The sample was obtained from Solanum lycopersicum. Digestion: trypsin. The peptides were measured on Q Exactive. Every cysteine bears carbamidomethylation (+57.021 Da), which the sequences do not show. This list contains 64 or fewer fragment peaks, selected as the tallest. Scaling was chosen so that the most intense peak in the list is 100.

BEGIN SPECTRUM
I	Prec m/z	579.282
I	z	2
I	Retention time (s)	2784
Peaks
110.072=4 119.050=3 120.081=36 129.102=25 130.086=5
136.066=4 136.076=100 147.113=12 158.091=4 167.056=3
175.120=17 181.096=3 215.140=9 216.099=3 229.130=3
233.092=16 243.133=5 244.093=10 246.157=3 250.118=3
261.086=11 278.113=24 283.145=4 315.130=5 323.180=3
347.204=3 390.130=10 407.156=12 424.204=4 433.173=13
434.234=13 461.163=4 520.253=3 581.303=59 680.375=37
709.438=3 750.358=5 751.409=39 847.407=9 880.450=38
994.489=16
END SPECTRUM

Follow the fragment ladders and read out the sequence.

The precursor has m/z 579.282 and charge 2+, which gives a neutral mass of 1156.549 Da.

The y ions, taken from the C-terminus, build up from water plus a proton (19.018):
y1 175.120: +156.102 = R
y2 246.157: +71.037 = A
y3 347.204: +101.047 = T
y4 434.234: +87.030 = S
y5 581.303: +147.069 = F
y6 680.375: +99.072 = V
y7 751.409: +71.034 = A
y8 880.450: +129.041 = E
y9 994.489: +114.039 = N
From the last y ion up to MH+: 163.07 = Y

b ions, from the N-terminus, starting at a proton (1.007):
b2 278.113: +277.106 = a gap that could be N + Y
b3 407.156: +129.043 = E

The spectrum matches YNEAVFSTAR, whose calculated mass is 1156.551 Da.

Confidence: high
Interpreted peaks: 175.120 -> y1+ | 246.157 -> y2+ | 347.204 -> y3+ | 434.234 -> y4+ | 581.303 -> y5+ | 680.375 -> y6+ | 751.409 -> y7+ | 880.450 -> y8+ | 994.489 -> y9+ | 278.113 -> b2+ | 407.156 -> b3+ | 158.091 -> y1-NH3+ | 229.130 -> y2-NH3+ | 261.086 -> b2-NH3+ | 390.130 -> b3-NH3+ | 461.163 -> b4-NH3+ | 250.118 -> a2+ | 216.099 -> internal NE-CO | 244.093 -> internal NE | 315.130 -> internal NEA | 120.081 -> imm F | 136.076 -> imm Y